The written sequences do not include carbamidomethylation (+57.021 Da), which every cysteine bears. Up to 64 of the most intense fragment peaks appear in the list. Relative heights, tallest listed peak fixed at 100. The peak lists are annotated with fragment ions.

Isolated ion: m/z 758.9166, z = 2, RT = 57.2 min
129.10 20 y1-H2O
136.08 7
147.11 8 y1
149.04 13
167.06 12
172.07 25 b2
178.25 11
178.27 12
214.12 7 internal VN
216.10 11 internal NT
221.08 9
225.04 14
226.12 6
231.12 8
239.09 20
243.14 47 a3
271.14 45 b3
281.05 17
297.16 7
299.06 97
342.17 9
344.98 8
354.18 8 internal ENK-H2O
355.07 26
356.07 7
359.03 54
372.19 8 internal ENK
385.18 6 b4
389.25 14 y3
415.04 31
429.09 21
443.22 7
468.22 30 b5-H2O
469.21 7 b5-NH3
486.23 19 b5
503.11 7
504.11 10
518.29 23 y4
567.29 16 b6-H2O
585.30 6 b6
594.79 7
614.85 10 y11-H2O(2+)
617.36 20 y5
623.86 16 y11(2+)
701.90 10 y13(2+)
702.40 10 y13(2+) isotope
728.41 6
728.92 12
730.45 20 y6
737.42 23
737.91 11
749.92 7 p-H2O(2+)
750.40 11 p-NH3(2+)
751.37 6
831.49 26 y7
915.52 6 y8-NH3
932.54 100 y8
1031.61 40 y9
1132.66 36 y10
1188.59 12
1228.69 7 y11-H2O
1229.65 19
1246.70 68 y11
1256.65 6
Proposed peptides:
  [Carbamyl]-AGVNTVTTLVENKK (confidence 90%)
Modified residues: carbamylation on the N-terminus; Theoretical neutral mass: 1515.8257 Da; Bond coverage: 12 of 13; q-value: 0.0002; Neutral mass: 1515.819 Da; Order not fixed by the main ion series: N12-K13

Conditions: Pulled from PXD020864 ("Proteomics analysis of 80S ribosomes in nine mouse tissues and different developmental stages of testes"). Source organism: Mus musculus. The study profiles the protein composition of 80S monosomes purified from nine adult mouse tissues to look for tissue-specific ribosome heterogeneity. It also profiles testes at 1, 2, 3 and 4 weeks after birth to follow ribosome composition during testis development. Sample conditions: material: liver; time: adult; extract: 80S ribosome (monosome) proteins. Proteolysis: trypsin. Instrument used: Orbitrap Fusion Lumos. Fragmentation used: HCD.